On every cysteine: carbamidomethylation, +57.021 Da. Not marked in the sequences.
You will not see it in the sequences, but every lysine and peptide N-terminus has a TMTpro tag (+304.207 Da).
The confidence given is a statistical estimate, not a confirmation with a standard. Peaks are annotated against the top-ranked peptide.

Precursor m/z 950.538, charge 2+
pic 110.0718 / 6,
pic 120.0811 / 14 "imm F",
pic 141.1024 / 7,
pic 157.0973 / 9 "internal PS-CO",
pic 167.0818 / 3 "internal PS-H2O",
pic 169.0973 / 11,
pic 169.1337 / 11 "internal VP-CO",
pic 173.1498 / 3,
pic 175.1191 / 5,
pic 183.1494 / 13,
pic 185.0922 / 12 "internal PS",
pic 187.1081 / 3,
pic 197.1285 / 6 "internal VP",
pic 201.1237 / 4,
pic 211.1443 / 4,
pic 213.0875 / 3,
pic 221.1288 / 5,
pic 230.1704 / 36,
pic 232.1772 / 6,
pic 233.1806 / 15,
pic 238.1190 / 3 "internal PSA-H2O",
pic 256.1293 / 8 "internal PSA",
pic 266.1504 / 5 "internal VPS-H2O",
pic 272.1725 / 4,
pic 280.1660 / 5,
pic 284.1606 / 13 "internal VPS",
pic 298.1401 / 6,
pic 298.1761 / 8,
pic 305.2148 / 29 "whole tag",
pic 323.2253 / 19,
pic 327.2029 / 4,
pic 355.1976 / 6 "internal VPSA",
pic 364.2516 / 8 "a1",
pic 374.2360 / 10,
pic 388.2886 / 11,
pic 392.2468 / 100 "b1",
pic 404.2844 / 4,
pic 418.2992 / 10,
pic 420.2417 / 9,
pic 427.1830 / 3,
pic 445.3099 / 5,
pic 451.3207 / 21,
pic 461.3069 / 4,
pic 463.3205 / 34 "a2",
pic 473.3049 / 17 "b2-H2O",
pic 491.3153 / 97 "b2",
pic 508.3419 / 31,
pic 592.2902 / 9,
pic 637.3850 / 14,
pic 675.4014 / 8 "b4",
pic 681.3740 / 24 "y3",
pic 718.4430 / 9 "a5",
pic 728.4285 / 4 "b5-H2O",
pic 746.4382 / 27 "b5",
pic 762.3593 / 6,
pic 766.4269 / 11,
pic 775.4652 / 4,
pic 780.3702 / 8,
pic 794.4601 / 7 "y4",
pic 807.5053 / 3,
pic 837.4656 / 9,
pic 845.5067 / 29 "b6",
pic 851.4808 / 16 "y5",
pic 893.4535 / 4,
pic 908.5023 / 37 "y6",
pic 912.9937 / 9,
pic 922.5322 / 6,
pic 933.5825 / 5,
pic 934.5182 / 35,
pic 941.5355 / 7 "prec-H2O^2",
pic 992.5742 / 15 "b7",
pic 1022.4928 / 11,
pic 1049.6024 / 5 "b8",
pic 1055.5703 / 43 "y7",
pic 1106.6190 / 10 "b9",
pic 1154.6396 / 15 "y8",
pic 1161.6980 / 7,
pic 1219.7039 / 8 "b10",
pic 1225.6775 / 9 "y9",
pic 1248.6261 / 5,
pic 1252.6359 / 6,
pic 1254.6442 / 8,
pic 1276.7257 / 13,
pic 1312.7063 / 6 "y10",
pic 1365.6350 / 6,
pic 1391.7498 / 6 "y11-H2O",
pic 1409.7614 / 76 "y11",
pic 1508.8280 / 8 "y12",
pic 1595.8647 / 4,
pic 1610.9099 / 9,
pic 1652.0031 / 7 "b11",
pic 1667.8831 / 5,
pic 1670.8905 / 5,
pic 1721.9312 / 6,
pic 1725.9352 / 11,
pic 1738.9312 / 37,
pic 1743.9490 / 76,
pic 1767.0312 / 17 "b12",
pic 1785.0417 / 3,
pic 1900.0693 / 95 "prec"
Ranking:
1. SVPSAVFGGLKDD	almost certain, 99%
PTMs: only the fixed ones | Formula: C73[13C]14H140N16[15N]4O26 | Calculated mass: 1899.0599 Da | Intensity explained: 58% | Bond coverage: 12 of 12 | From protein: Pre-mRNA-splicing factor SYF1 (XAB2, A0A9F2MZ16) | Protein positions: 840-852 | Neutral mass: 1899.061 Da

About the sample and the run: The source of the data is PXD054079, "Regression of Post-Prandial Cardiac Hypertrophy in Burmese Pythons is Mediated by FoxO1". The specimen is from Python bivittatus. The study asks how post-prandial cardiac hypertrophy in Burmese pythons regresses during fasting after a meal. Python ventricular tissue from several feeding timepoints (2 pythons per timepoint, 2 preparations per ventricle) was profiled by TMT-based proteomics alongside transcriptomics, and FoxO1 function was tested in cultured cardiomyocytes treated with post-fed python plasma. Experimental condition: material: heart ventricle tissue; mixed: pooled feeding timepoints (TMT multiplex). Protease for the digest: trypsin. These spectra were measured on Q Exactive HF-X. These are deconvoluted peaks, so an ion of higher charge, the precursor included, can appear at its 1+ m/z.